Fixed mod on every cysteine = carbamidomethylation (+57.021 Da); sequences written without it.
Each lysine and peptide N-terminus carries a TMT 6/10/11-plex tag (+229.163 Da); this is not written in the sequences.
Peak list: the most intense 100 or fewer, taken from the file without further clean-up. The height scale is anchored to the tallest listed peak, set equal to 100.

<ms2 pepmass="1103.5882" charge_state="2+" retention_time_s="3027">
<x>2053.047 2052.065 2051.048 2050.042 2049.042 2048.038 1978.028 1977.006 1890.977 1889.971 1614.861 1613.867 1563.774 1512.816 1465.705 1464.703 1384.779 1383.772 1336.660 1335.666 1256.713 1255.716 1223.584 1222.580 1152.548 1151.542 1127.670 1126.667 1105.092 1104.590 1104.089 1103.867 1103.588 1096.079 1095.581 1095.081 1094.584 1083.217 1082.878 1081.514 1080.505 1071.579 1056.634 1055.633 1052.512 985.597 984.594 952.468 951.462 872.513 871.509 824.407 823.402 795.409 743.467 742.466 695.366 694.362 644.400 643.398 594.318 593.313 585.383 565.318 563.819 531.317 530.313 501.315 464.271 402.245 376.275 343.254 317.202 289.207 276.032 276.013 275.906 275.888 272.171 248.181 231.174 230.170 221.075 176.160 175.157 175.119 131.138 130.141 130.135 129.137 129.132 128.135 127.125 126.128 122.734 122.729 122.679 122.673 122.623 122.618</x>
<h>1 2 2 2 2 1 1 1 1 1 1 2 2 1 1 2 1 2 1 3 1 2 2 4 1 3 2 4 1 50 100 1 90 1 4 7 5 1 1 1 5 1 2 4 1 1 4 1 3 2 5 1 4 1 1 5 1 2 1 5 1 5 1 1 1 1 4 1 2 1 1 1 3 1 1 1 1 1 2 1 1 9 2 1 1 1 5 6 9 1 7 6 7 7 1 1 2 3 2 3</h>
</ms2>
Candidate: SFETEQEAALEVLN[-17.0265]GK
Est. probability: 75%
Next best: other (confidence 25%)
Measured neutral mass: 2205.162 Da
Annotation: y1 (376.275); y3 (530.313); y4 (643.398); y5 (742.466); y6 (871.509); y7 (984.594); y8 (1055.633); y9 (1126.667); y10 (1255.716); y11 (1383.772); y12 (1512.816); y13 (1613.867); y15 (1889.971); b1 (317.202); b2 (464.271); b3 (593.313); b4 (694.362); b5 (823.402); b6 (951.462); b7 (1080.505); b8 (1151.542); b9 (1222.580); b10 (1335.666); b11 (1464.703); b12 (1563.774); a1 (289.207); a3 (565.318); a5 (795.409); a7 (1052.512); precursor-H2O²⁺ (1094.584); precursor²⁺ (1103.588); whole tag (230.170); reporter ion (126.128); reporter ion (127.125); reporter ion (128.135); reporter ion (129.132); reporter ion (129.137); reporter ion (130.135); reporter ion (130.141); reporter ion (131.138); whole tag iso1 (231.174); y3 iso1 (531.317); b3 iso1 (594.318); y4 iso1 (644.400); b4 iso1 (695.366); y5 iso1 (743.467); b5 iso1 (824.407); y6 iso1 (872.513); b6 iso1 (952.468); y7 iso1 (985.597); y8 iso1 (1056.634); b7 iso1 (1081.514); precursor-H2O²⁺ iso1 (1095.081); precursor-H2O²⁺ iso2 (1095.581); precursor-H2O²⁺ iso3 (1096.079); precursor²⁺ iso1 (1104.089); precursor²⁺ iso2 (1104.590); precursor²⁺ iso3 (1105.092); y9 iso1 (1127.670); b8 iso1 (1152.548); b9 iso1 (1223.584); y10 iso1 (1256.713); b10 iso1 (1336.660); y11 iso1 (1384.779); b11 iso1 (1465.705); y13 iso1 (1614.861); y15 iso1 (1890.977)

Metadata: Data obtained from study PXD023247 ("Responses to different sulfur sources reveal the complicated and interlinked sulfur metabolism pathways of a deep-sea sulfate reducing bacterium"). Source organism: Oceanidesulfovibrio marinus. Conditions of this sample: run type: fraction series; strain: CS1; material: cells. Protease for the digest: trypsin. Fragmentation: HCD; instrument: Q Exactive Plus.